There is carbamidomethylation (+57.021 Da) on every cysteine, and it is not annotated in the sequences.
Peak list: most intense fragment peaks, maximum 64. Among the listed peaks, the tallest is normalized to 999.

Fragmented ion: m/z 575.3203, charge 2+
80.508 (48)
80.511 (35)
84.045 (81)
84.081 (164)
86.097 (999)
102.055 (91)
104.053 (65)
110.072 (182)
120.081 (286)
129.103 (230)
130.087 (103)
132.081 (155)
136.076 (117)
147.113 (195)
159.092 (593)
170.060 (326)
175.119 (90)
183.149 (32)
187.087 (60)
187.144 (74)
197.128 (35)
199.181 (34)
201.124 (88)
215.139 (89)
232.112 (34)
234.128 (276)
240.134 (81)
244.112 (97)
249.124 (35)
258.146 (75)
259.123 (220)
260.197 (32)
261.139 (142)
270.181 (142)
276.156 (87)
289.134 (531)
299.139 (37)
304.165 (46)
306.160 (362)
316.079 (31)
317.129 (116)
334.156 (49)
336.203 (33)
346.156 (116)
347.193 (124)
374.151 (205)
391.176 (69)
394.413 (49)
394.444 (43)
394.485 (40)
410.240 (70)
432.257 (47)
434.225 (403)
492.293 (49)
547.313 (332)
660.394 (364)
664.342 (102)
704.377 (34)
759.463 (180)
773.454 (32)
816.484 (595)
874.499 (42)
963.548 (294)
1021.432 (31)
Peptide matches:
1. WFGVILSAEK	near certain, 99%
Formula: C56H84N12O14
Calculated monoisotopic mass: 1148.6230 Da
Matched intensity: 61%
Backbone bonds with an ion: 9 of 9
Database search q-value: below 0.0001
Precursor neutral mass: 1148.626 Da
Residues whose order the peaks leave open: none
Annotation: 147.11 -> y1, 276.16 -> y2, 347.19 -> y3, 434.23 -> y4, 547.31 -> y5, 660.39 -> y6, 759.46 -> y7, 816.48 -> y8, 963.55 -> y9, 334.16 -> b2, 391.18 -> b3, 129.10 -> y1-H2O, 130.09 -> y1-NH3, 258.15 -> y2-H2O, 306.16 -> a2, 201.12 -> internal-LS, 270.18 -> internal-GVI, 304.17 -> internal-FGV, 84.05 -> imm(E-H2O), 84.08 -> imm(K-NH3), 86.10 -> imm(L/I), 102.06 -> imm(E), 120.08 -> imm(F), 159.09 -> imm(W)

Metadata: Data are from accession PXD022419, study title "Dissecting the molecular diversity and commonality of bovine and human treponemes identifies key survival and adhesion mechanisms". Recorded for this sample: organism: Treponema phagedenis; material: cell pellet. Digest: trypsin. Mass spectrometer: Q Exactive.